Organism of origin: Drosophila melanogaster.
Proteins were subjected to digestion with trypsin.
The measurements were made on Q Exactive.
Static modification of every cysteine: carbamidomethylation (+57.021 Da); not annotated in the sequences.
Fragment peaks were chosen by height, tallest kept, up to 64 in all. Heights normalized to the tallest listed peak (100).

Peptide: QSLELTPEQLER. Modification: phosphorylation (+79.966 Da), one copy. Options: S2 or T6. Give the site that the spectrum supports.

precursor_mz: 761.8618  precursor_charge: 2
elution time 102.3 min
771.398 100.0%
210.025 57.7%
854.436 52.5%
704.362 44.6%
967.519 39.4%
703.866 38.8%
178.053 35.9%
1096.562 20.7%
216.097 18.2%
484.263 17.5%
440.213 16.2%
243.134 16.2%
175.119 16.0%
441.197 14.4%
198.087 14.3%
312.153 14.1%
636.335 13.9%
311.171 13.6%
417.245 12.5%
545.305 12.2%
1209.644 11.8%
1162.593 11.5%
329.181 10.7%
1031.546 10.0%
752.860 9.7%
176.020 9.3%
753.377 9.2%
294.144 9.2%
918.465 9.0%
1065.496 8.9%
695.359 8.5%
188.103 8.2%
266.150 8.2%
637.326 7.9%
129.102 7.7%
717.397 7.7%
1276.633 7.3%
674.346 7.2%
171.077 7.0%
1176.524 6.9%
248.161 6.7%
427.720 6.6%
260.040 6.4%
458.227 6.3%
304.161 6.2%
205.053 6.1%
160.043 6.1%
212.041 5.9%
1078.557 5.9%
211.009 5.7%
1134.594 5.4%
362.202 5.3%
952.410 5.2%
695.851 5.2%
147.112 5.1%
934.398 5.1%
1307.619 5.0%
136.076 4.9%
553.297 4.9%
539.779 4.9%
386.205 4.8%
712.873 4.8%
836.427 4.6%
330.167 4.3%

The peptide is QSLELT[+79.9663]PEQLER; the site is T6. b2 at 216.097, b3 at 329.181 and y8 at 1065.496 will fit T6 but will not fit S2.

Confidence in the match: confident
Explained peaks: [(175.119, "y1"), (304.161, "y2"), (417.245, "y3"), (545.305, "y4"), (674.346, "y5"), (771.398, "y6"), (386.205, "y6(2+)"), (952.410, "y7"), (1065.496, "y8"), (1307.619, "y10"), (216.097, "b2"), (329.181, "b3"), (458.227, "b4"), (854.436, "y7-H3PO4"), (934.398, "y7-H2O"), (427.720, "y7-H3PO4(2+)"), (967.519, "y8-H3PO4"), (484.263, "y8-H3PO4(2+)"), (1096.562, "y9-H3PO4"), (1176.524, "y9-H2O"), (1209.644, "y10-H3PO4"), (198.087, "b2-H2O"), (311.171, "b3-H2O"), (312.153, "b3-NH3"), (440.213, "b4-H2O"), (441.197, "b4-NH3"), (553.297, "b5-H2O"), (188.103, "a2"), (712.873, "prec-H3PO4(2+)"), (752.860, "prec-H2O(2+)"), (243.134, "internal LE"), (330.167, "internal SLE")]